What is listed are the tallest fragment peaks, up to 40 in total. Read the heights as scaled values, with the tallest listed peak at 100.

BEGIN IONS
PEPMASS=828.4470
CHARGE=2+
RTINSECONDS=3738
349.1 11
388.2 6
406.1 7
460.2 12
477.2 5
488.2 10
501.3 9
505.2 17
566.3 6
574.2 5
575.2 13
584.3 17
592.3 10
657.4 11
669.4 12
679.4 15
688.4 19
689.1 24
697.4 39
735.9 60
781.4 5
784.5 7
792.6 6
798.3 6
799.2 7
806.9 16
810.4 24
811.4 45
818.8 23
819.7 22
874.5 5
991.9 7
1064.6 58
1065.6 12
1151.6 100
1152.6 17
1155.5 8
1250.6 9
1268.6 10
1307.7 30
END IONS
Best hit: NAYGVSPFYGVILQK
Match confidence: 0.99
PTMs: none | Calculated mass: 1654.8719 Da | Error: +4.6 ppm | Matched intensity: 56% | Protein match: Efflux transporter periplasmic adaptor subunit (BAE27_11755, A0A1E7YKT4) | Protein's organism: Acidithiobacillus caldus | Measured neutral mass: 1654.879 Da
Assignments:
y10+: 1151.6
y13++: 735.9
y9+: 1064.6
y12+: 1307.7
y10+ 13C: 1152.6
b5+: 505.2
b6-NH3+: 575.2
y9+ 13C: 1065.6
b3+: 349.1
y6+: 657.4
b6+: 592.3
b12+: 1268.6
b5-NH3+: 488.2
y11+: 1250.6
y4+: 501.3
b11+: 1155.5
b4+: 406.1
a5+: 477.2
b6-H2O+: 574.2

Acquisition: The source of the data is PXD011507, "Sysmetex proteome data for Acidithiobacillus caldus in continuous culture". Origin (species): Acidithiobacillus caldus. Experimental condition: strain: DSM 8584; genome: GCF_000175575.2; setting: axenic continuous culture, 38 °C; medium: Mackintosh basal salt medium with 5 mM potassium tetrathionate, pH 2.0. The proteins had been digested by trypsin. Acquired on LTQ Orbitrap Elite with CID. Fragment m/z values are accurate only to about 0.5.